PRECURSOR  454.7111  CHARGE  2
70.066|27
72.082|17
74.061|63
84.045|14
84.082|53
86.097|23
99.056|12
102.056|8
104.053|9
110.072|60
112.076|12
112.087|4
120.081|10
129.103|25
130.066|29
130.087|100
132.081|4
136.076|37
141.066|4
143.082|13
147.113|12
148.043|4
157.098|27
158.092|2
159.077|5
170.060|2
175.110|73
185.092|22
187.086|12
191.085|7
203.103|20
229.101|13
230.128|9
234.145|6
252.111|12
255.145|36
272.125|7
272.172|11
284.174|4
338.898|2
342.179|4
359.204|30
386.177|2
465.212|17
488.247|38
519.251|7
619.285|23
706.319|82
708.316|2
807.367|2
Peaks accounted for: 272.172 y2 +PR; 359.204 y3 +S; 488.247 y4 +E; 619.285 y5 +M; 706.319 y6 +S; 807.367 y7 +T; 203.103 b2 +TT; 158.092 y1-NH3; 255.145 y2-NH3; 342.179 y3-NH3; 185.092 b2-H2O; 272.125 b3-H2O; 74.061 a1; 175.110 a2; 70.066 immonium P; 84.045 immonium E-H2O; 102.056 immonium E; 104.053 immonium M; 112.087 immonium R-NH3
Best candidate: TTSMESPR (0.99)
Mods: none
Elemental formula: C35H61N11O15S
Calculated mass: 907.4069 Da
Precursor error: +0.8 ppm
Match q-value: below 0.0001
Neutral mass: 907.408 Da

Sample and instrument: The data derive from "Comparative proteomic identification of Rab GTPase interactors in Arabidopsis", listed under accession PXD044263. Sample from Arabidopsis thaliana. Recorded for this sample: strain: Col-0; material: roots; treatment: naphthyl acetic acid; dose: 5 µM; time: 3 days after treatment (17 days growth); medium: 0.3x Murashige and Skoog, 1% sucrose, liquid; extract: anti-GFP co-immunoprecipitation of crosslinked microsomes. Peptides were generated by digestion with trypsin. Run on Q Exactive.